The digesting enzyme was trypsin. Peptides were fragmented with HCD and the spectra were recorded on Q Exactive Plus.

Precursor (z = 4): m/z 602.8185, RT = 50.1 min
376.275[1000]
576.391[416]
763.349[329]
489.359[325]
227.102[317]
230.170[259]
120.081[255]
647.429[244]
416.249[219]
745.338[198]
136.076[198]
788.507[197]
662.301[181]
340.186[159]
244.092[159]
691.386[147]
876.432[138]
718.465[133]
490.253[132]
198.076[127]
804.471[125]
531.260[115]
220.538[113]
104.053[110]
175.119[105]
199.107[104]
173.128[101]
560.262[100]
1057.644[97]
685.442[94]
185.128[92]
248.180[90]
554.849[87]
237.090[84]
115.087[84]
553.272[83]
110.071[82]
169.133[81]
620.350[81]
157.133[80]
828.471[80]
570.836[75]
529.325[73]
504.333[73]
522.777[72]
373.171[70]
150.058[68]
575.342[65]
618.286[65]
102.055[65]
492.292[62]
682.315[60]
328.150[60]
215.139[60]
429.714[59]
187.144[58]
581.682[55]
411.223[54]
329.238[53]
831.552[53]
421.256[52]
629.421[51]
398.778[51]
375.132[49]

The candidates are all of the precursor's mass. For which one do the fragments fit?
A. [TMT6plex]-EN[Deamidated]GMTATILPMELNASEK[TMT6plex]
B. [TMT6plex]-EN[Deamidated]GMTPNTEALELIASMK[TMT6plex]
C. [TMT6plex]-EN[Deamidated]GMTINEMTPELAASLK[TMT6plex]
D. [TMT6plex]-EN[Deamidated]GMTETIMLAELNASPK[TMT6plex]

C
Matches among the b and y ions: 4 for A, 4 for B, 12 for C and 4 for D.

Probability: 0.95
Peaks accounted for: 376.275 is y1, 489.359 is y2, 576.391 is y3, 647.429 is y4, 718.465 is y5, 831.552 is y6, 1057.644 is y8, 529.325 is y8²⁺, 531.260 is b3, 662.301 is b4, 763.349 is b5, 876.432 is b6, 629.421 is y4-H2O, 745.338 is b5-H2O, 157.133 is LA-CO internal, 185.128 is LA internal, 187.144 is TI-CO internal, 199.107 is TP internal, 215.139 is TI internal, 227.102 is PE internal, 244.092 is NE internal, 328.150 is TPE internal, 340.186 is PEL internal, 375.132 is NEM internal, 411.223 is PELA internal, 102.055 is immonium E, 104.053 is immonium M, 230.170 is intact tag